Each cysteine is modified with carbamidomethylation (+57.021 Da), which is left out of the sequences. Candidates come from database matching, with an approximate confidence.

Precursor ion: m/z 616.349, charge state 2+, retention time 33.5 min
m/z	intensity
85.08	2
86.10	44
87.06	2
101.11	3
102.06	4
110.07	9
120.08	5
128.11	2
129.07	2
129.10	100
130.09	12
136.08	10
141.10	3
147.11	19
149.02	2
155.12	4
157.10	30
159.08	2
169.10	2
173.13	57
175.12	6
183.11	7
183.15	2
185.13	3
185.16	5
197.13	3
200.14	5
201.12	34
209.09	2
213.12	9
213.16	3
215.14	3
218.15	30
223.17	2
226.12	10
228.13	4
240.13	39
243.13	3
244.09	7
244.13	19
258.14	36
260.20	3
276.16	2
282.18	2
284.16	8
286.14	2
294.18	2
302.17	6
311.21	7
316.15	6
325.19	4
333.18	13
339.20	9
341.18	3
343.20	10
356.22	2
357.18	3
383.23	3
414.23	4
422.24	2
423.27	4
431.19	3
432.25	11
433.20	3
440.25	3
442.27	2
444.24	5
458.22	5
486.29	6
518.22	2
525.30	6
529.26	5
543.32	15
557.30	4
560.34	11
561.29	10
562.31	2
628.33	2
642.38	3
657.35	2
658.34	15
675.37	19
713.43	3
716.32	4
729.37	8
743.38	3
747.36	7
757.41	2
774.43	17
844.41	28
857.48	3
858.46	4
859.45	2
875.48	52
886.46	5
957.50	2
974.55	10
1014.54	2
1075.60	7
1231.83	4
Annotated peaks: y1 +K at 147.11, y2 +A at 218.15, y3 +D at 333.18, y4 +V at 432.25, y5 +K at 560.34, y6 +D at 675.37, y7 +V at 774.43, y8 +T at 875.48, y9 +V at 974.55, y10 +T at 1075.60, b2 +GV at 157.10, b3 +T at 258.14, b10 at 1014.54, y1-NH3 at 130.09, y2-H2O at 200.14, y2-NH3 at 201.12, y3-NH3 at 316.15, y4-H2O at 414.23, y5-NH3 at 543.32, y6-H2O at 657.35, y6-NH3 at 658.34, y7-NH3 at 757.41, y8-H2O at 857.48, y8-NH3 at 858.46, b3-H2O at 240.13, b4-H2O at 339.20, b5-H2O at 440.25, a2 at 129.10, internal DK at 244.13, internal TVT-H2O at 284.16, internal TVT at 302.17, internal VDK at 343.20, internal TVDK at 444.24, imm. K at 101.11
Hits:
  GVTVTVDKVDAK	firm, 99%
Theoretical neutral mass: 1230.6820 Da
Share of listed intensity explained: 60%
Neutral mass: 1230.683 Da
Order taken from the database: G1-V2
Probable second peptide in the scan: INEYKDQLPADEREK, charge 3, m/z 616.64; its peaks: b2 at 228.13, y2 at 276.16, b3 at 357.18, y6 at 747.36, y7 at 844.41, y8 at 957.50

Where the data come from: Species: Schistosoma mansoni. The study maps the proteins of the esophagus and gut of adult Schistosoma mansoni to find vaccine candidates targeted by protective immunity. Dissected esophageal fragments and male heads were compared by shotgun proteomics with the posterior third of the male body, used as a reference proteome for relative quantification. Experimental condition: material: male posterior third (back end); time: adult, 45 days after mouse infection; sex: male. The protease used was trypsin.